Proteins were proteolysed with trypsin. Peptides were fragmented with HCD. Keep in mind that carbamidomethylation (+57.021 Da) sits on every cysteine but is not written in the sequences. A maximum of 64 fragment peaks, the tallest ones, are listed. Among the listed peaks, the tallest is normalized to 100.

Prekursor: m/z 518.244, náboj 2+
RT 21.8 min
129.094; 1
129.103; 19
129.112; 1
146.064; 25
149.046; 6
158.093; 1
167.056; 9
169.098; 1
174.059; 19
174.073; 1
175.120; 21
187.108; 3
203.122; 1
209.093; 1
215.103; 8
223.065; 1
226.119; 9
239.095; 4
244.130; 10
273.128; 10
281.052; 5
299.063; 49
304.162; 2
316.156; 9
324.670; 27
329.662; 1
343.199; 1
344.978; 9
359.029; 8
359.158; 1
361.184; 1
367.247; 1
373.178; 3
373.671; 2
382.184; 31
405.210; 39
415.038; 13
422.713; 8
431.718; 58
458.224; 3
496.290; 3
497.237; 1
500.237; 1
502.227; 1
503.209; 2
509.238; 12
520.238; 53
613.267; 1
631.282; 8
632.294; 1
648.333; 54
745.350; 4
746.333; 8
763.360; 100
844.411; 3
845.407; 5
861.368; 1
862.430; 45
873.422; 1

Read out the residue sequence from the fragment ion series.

The uncharged mass of the precursor at m/z 518.244 (2+) is 1034.473 Da.

y series (read from the C-terminus; start 19.018, water plus a proton):
y1 175.120: +156.102 = R
y2 304.162: +129.042 = E
y3 405.210: +101.048 = T
y4 520.238: +115.028 = D
y5 648.333: +128.095 = K
y6 763.360: +115.027 = D
y7 862.430: +99.070 = V
Delta mass, final y ion to intact peptide (MH+): 173.05 = M with the terminal +42.01

Reading from the N-terminal end, the b series starts at a proton (1.007):
b1 174.059: +173.052 = M with the terminal +42.01
b2 273.128: +99.069 = V
b? 631.282: +358.154 = an unassigned stretch
b? 861.368: +230.086 = possibly E + T (order not shown)
Gap between the last b ion and the whole peptide (MH+, less water): 156.10 = R

The matching sequence is [Acetyl]-MVDKDTER, which has a calculated mass of 1034.470 Da.

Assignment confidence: high
Peak assignments:
175.12: y1
304.16: y2
405.21: y3
520.24: y4
648.33: y5
324.67: y5++
763.36: y6
382.18: y6++
862.43: y7
431.72: y7++
174.06: b1
273.13: b2
631.28: b5
861.37: b7
158.09: y1-NH3
502.23: y4-H2O
503.21: y4-NH3
316.16: y5-NH3++
745.35: y6-H2O
746.33: y6-NH3
373.18: y6-H2O++
373.67: y6-NH3++
844.41: y7-H2O
845.41: y7-NH3
422.71: y7-H2O++
613.27: b5-H2O
146.06: a1
509.24: prec-H2O++
187.11: VD-CO internal
215.10: VD internal
244.13: DK internal
343.20: VDK internal
359.16: DKD internal
458.22: VDKD internal
129.11: imm(R)